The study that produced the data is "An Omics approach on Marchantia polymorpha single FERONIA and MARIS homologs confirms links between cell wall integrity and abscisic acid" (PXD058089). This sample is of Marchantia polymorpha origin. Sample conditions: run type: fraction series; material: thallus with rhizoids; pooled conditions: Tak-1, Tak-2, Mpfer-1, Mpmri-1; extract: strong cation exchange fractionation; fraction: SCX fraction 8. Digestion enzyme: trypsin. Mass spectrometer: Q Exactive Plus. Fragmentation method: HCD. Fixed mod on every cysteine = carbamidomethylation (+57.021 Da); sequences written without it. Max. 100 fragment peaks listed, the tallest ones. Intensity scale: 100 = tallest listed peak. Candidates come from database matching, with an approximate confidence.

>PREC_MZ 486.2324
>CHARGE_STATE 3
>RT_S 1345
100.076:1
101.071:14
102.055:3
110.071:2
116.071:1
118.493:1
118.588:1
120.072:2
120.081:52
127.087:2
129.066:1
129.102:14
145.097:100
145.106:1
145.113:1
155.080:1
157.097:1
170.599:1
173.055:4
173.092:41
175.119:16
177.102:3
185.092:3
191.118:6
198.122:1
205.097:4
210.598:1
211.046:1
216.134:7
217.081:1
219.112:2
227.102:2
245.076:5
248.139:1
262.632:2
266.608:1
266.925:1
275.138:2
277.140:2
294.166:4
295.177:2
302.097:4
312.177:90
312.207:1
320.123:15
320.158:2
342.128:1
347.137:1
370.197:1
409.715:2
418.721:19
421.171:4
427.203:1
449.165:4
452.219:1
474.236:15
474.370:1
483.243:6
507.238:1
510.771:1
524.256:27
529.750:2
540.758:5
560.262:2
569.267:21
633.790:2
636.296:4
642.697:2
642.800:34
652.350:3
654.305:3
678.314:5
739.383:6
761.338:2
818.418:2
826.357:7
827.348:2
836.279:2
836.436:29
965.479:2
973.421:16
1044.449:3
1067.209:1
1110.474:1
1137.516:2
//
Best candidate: TAFGDEPSKPDHR
Chance of being right: 0.99
Modifications: none
Formula: C62H93N19O22
Precursor mass error: +0.8 ppm
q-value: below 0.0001
Precursor neutral mass: 1455.675 Da
Peak labels:
* 102.055 = Imm-E
* 110.071 = Imm-H
* 120.081 = Imm-F
* 145.097 = a2
* 155.080 = b2-18
* 157.097 = internal PS-28
* 173.055 = internal GD
* 173.092 = b2
* 175.119 = y1
* 177.102 = internal FG-28
* 185.092 = internal PS
* 191.118 = internal AF-28
* 198.122 = internal SK-18
* 205.097 = internal FG
* 216.134 = internal SK
* 217.081 = internal DE-28
* 219.112 = internal AF
* 227.102 = internal EP
* 245.076 = internal DE
* 262.632 = y4^2
* 294.166 = y2-18
* 302.097 = internal GDE
* 312.177 = y2
* 320.123 = internal FGD
* 320.158 = b3
* 342.128 = internal DEP
* 370.197 = y6^2
* 409.715 = y7-18^2
* 418.721 = y7^2
* 427.203 = y3
* 449.165 = internal FGDE
* 474.236 = y8-18^2
* 483.243 = y8^2
* 524.256 = y4
* 540.758 = y9^2
* 560.262 = y10-18^2
* 569.267 = y10^2
* 633.790 = y11-18^2
* 642.800 = y11^2
* 652.350 = y5
* 678.314 = y12^2
* 739.383 = y6
* 818.418 = y7-18
* 836.436 = y7
* 965.479 = y8
* 1137.516 = y10